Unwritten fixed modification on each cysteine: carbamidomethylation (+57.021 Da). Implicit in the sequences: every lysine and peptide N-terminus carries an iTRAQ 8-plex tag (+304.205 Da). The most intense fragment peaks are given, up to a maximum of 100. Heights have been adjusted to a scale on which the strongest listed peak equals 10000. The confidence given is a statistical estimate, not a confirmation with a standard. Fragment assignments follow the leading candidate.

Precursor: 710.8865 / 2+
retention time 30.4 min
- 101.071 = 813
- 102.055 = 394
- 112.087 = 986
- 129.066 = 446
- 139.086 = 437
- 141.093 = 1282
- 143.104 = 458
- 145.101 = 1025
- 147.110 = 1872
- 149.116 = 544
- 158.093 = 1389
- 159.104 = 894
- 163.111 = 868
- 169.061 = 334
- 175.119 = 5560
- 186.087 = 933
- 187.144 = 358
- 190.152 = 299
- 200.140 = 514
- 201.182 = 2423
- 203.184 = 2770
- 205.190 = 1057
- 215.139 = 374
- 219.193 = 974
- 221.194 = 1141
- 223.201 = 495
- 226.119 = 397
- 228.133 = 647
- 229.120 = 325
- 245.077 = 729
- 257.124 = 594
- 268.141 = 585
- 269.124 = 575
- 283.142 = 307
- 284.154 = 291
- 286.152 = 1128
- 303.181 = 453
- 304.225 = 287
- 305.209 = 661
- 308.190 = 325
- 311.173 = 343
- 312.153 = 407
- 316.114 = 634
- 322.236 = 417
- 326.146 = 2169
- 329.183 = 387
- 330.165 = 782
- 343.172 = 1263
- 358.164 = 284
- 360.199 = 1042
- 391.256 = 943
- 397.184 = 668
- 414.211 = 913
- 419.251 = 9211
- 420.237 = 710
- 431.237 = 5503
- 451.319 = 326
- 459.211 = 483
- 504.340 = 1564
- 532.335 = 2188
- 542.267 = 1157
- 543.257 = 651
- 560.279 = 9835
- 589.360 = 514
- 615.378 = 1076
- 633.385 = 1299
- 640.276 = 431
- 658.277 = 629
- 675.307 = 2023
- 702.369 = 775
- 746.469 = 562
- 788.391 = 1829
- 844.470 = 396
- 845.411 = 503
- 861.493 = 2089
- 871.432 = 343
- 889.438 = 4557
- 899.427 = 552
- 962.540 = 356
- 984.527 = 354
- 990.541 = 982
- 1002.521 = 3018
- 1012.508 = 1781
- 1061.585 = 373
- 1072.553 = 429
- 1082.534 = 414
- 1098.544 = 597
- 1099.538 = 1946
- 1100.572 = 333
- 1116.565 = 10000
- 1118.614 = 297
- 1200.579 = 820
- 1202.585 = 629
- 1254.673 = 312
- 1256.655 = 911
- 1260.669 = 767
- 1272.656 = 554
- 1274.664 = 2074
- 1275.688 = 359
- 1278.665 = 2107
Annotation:
175.119  y1
303.181  y2
360.199  y3
431.237  y4
560.279  y5
675.307  y6
788.391  y7
889.438  y8
1002.521  y9
419.251  b1
532.335  b2
633.385  b3
746.469  b4
861.493  b5
990.541  b6
1061.585  b7
158.093  y1-NH3
286.152  y2-NH3
343.172  y3-NH3
414.211  y4-NH3
542.267  y5-H2O
543.257  y5-NH3
658.277  y6-NH3
871.432  y8-H2O
615.378  b3-H2O
844.470  b5-NH3
391.256  a1
504.340  a2
702.369  prec-NH3++
129.066  int AG
186.087  int GQ
187.144  int IT-CO
215.139  int IT
229.120  int LD
245.077  int DE
257.124  int AGQ
316.114  int DEA
330.165  int TLD
358.164  int LDE
459.211  int TLDE
101.071  immonium Q
102.055  immonium E
112.087  immonium R-NH3
Peptide matches:
#1 NITLDEAGQR, 99%
Chemical formula: C52[13C]7H101N18[15N]O21
Calculated mass: 1419.7625 Da
Explained intensity: 57%
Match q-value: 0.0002
Observed mass: 1419.758 Da
Residues the ladder does not order: none

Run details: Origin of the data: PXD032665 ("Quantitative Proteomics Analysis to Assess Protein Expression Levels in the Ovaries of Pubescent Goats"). The sample was obtained from Capra hircus. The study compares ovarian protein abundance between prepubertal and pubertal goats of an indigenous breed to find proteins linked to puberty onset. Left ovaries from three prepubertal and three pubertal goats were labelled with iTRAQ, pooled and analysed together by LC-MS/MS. Conditions of this sample: strain: Anhui white goat; material: ovary; itraq mix: prepubertal and pubertal ovaries. Proteolytic enzyme: trypsin. The spectra were recorded on Q Exactive HF.